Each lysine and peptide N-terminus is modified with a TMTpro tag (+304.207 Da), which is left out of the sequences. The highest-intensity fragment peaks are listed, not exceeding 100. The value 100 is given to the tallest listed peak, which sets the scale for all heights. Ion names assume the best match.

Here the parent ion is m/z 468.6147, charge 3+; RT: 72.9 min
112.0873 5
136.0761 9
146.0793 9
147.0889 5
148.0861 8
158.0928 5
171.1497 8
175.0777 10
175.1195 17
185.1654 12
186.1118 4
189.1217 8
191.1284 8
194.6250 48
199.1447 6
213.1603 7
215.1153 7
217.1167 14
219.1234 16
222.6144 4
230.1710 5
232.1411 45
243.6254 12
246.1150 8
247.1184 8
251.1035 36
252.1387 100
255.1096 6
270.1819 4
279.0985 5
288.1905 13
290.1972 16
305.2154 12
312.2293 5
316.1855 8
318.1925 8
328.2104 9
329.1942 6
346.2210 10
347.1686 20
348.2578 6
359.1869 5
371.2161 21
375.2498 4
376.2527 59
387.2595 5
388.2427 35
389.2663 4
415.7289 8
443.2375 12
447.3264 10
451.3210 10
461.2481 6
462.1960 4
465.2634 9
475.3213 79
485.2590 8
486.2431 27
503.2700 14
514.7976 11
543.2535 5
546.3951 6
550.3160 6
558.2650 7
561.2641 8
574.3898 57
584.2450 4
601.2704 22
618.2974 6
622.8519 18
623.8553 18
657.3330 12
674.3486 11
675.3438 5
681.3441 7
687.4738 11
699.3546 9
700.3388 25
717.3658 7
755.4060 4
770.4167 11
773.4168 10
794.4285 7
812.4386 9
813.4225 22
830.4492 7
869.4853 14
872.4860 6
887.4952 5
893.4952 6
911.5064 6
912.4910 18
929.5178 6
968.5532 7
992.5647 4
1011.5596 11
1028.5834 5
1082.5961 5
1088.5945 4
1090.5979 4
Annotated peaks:
112.0873: Imm-R-NH3
158.0928: y1-NH3
171.1497: int. VV-CO
175.1195: y1
185.1654: int. VI-CO
186.1118: y3-NH3^2+
194.6250: y3^2+
199.1447: int. VV
213.1603: int. VI
215.1153: y2-NH3
232.1411: y2
243.6254: y4-NH3^2+
252.1387: y4^2+
305.2154: whole tag
312.2293: int. VVI
348.2578: a1
359.1869: y6^2+
371.2161: y3-NH3
376.2527: b1
388.2427: y3
415.7289: y7^2+
447.3264: a2
465.2634: y8^2+
475.3213: b2
485.2590: y4-H2O
486.2431: y4-NH3
503.2700: y4
514.7976: y9^2+
546.3951: a3
574.3898: b3
601.2704: y5-NH3
618.2974: y5
687.4738: b4
699.3546: y6-H2O
700.3388: y6-NH3
717.3658: y6
812.4386: y7-H2O
813.4225: y7-NH3
830.4492: y7
911.5064: y8-H2O
912.4910: y8-NH3
929.5178: y8
1011.5596: y9-NH3
1028.5834: y9
Rank 1: AVVIVDDRGR
ID confidence: secure, 99%
Precursor error: +0.4 ppm; Matched intensity: 63%; Bonds covered: 9 of 9; Order not shown by the fragments: none

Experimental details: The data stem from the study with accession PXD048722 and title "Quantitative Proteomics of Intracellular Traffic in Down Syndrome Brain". Sample: Mus musculus. Proteins were cut into peptides with trypsin. Acquired on Orbitrap Fusion.